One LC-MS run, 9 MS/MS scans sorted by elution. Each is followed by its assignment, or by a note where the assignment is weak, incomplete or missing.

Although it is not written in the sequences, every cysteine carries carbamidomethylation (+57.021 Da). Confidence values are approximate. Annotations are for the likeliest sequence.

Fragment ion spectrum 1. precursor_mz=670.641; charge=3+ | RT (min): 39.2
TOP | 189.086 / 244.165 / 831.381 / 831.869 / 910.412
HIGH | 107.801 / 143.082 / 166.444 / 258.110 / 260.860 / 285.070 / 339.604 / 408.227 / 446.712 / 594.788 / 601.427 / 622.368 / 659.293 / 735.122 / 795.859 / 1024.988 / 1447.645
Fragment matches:
244.165  y2
594.788  y11 2+
795.859  y15 2+
831.381  y16 2+
910.412  y18 2+
189.086  b2
258.110  b3-H2O
143.082  int(AA)
Proposed sequence: TSSAASEGEETGKESPSEPK with an M+2 precursor (prob. 90%)
Elemental formula: C80H130N22O38
Calculated monoisotopic mass: 2006.8916 Da
Stretches of unproven order: T1-S2, S3-A4, S6-E9, E10-E18, P19-K20

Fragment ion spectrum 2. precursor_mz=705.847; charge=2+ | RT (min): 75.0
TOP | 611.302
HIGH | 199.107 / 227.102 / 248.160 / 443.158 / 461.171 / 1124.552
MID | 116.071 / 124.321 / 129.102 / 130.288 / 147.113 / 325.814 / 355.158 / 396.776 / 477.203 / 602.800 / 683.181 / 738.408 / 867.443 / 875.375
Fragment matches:
147.113  y1
248.160  y2
738.408  y6
867.443  y7
1124.552  y9
611.302  y10 2+
129.102  y1-H2O
602.800  y10-NH3 2+
199.107  int(TP)
227.102  int(PE)
Proposed sequence: STPEQEEYVVTK with an M+1 precursor (prob. 99%)
Elemental formula: C61H96N14O24
Calculated monoisotopic mass: 1408.6722 Da
Stretches of unproven order: S1-T2, E4-Q5, E7-V10

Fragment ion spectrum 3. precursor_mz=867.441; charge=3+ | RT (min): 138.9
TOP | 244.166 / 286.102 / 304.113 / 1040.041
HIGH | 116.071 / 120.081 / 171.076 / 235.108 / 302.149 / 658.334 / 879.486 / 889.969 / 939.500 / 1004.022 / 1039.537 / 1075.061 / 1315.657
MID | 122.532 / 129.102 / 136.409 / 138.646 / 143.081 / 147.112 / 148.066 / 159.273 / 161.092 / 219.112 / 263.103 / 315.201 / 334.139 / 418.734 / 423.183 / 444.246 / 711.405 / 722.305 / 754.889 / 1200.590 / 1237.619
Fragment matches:
147.112  y1
244.166  y2
315.201  y3
444.246  y4
711.405  y7
879.486  y9
1237.619  y12
754.889  y15 2+
889.969  y18 2+
939.500  y19 2+
1004.022  y20 2+
1039.537  y21 2+
1075.061  y22 2+
304.113  b3
722.305  b7
129.102  y1-H2O
171.076  b2-H2O
286.102  b3-H2O
161.092  a2
143.081  int(AA)
219.112  int(FA)
235.108  int(DF-CO)
263.103  int(DF)
334.139  int(DFA)
120.081  imm. F
1040.041  y21 2+ isotope
Proposed sequence: STDFAAEVAAQTAVKDDPAPAVEAPK with an M+1 precursor (prob. 99%)
Elemental formula: C113H179N29O41
Calculated monoisotopic mass: 2598.2813 Da
Stretches of unproven order: S1-D3, A9-Q11, T12-V14, K15-D17, P18-A19, P20-V22

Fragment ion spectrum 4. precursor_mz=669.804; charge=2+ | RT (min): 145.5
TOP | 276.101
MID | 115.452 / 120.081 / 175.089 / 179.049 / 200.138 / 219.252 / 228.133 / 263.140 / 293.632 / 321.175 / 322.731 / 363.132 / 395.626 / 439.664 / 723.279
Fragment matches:
179.049  y1
276.101  y2
363.132  y3
228.133  b2
200.138  a2
120.081  imm. F
Proposed sequence: NIGEITSGGFSPC (prob. 85%)
Elemental formula: C56H87N15O21S
Calculated monoisotopic mass: 1337.5922 Da
Stretches of unproven order: N1-I2, G3-F10

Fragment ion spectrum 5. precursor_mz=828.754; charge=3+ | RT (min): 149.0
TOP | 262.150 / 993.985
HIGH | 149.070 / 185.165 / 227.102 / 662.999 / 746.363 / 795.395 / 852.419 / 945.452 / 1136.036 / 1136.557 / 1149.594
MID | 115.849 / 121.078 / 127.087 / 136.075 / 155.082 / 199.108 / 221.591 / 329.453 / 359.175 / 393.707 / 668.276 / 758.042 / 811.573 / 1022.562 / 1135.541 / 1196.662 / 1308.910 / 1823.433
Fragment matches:
262.150  y2
795.395  y14 2+
852.419  y15 2+
945.452  y16 2+
993.985  y17 2+
1135.541  y20 2+
185.165  a2
136.075  imm. Y
1136.036  y20 2+ isotope
Proposed sequence: VLGPEPWNVAYVEPSVRPDDSR with an M+2 precursor (prob. 90%)
Elemental formula: C111H168N30O35
Calculated monoisotopic mass: 2481.2288 Da
Stretches of unproven order: V1-L2, G3-E5, V9-D20, S21-R22

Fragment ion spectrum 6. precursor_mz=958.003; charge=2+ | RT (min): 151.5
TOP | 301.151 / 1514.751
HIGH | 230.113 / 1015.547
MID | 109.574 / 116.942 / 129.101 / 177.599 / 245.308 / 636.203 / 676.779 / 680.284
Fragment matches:
1015.547  y9
1514.751  y14
230.113  b3
301.151  b4
129.101  y1-H2O
Proposed sequence: SAAAVPISSDPIMIGVEEK with an M+1 precursor (prob. 60%)

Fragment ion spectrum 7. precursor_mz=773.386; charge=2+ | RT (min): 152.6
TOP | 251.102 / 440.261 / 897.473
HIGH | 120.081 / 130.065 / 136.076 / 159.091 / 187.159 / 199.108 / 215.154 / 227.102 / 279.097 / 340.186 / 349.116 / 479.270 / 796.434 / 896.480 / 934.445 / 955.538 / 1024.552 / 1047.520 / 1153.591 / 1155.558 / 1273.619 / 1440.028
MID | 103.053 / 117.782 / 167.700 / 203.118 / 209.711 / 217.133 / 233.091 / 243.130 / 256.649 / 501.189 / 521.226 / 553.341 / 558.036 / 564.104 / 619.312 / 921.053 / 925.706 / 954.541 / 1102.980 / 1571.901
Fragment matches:
440.261  y4
553.341  y5
796.434  y7
1024.552  y9
1153.591  y10
279.097  b2
521.226  b4
1273.619  b11
251.102  a2
340.186  int(EIP)
136.076  imm. Y
Proposed sequence: DYLEDINEIPAPR with an M+1 precursor (prob. 99%)
Elemental formula: C68H105N17O24
Calculated monoisotopic mass: 1543.7518 Da
Stretches of unproven order: D1-Y2, D5-I6, N7-E8, P10-A11, P12-R13

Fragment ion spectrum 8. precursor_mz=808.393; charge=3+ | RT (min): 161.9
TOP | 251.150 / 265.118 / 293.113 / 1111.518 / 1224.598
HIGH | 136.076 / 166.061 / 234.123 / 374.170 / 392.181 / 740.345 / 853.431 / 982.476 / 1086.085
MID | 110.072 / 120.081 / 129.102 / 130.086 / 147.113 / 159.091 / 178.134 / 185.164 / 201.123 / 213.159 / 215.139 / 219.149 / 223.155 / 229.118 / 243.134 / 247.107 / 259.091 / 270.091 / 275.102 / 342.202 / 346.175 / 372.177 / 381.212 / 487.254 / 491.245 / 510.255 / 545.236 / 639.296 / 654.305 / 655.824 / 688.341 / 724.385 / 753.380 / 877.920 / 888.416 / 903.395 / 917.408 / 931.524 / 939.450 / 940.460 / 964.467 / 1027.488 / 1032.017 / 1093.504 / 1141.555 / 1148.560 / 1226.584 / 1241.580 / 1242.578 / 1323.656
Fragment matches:
147.113  y1
491.245  y4
654.305  y5
753.380  y6
939.450  y7
1241.580  y10
229.118  b2
342.202  b3
903.395  b10
129.102  y1-H2O
130.086  y1-NH3
201.123  a2
136.076  imm. Y
159.091  imm. W
940.460  y7 isotope
1242.578  y10 isotope
Proposed sequence: LDLSGGSSADYITNSWVYNTEK with an M+3 precursor (prob. 90%)
Elemental formula: C106H158N26O39
Calculated monoisotopic mass: 2419.1179 Da
Stretches of unproven order: L1-D2, S4-D10, Y11-I12, T13-S15, N19-E21

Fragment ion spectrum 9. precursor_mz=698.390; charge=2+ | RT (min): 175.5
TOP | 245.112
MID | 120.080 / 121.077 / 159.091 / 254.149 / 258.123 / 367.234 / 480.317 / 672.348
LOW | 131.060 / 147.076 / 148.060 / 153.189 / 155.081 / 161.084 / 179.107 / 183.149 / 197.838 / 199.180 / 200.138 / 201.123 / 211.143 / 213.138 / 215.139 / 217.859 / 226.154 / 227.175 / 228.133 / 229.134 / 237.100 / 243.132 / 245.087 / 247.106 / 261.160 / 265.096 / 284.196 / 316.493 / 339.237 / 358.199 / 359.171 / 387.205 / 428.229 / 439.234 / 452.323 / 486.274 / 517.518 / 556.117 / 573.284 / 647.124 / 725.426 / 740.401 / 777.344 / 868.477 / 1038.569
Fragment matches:
148.060  y1
245.112  y2
358.199  y3
258.123  b2
573.284  b5
672.348  b6
1038.569  b10
155.081  int(PG)
183.149  int(IP-CO)
199.180  int(LI-CO)
211.143  int(IP)
227.175  int(LI)
254.149  int(VPG)
284.196  int(LAV)
367.234  int(PGVL)
387.205  int(AMLA)
480.317  int(PGVLI)
159.091  imm. W
Proposed sequence: WAMLAVPGVLIPE (prob. 98%)
Elemental formula: C67H106N14O16S
Calculated monoisotopic mass: 1394.7632 Da
Stretches of unproven order: W1-A2, M3-A5, P7-L10

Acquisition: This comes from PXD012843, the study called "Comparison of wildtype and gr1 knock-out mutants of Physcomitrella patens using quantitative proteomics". Sample: Physcomitrium patens. The sample: material: protonema; treatment: high light; time: 1 h; mixed genotypes: wild type background (plastid roGFP2 sensor line) and gr1 knockout. The peptides come from proteins digested with trypsin. MS instrument: Q Exactive | fragmentation: HCD.